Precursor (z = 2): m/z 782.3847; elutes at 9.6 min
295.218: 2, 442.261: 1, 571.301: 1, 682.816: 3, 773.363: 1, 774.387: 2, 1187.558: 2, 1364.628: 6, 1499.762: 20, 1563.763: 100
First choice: AKLEEM[Oxidation]LDEAKDR
Posterior probability: 0.90
Formula: C64H110N18O25S
Mass error: -3.9 ppm
Intensity explained: 83%
Bonds covered: 3 of 12
Protein: Uncharacterized protein (Amuc_0513, B2UNY1)
Species: Akkermansia muciniphila
Neutral mass: 1562.755 Da
Fragment assignments: {"1364.628": "y11", "682.816": "y11++", "442.261": "b4", "571.301": "b5", "1187.558": "y10-CH4SO", "295.218": "b3-H2O", "1563.763": "p"}

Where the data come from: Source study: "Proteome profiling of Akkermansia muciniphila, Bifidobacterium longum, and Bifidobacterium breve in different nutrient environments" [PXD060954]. organism=Akkermansia muciniphila ATCC BAA-835. The sample: strain: ATCC BAA-835; treatment: monoculture; medium: BHI base medium; material: cell pellet; time: 24 h. The enzyme used for digestion was trypsin. The mass spectrometer used for acquisition was timsTOF Pro.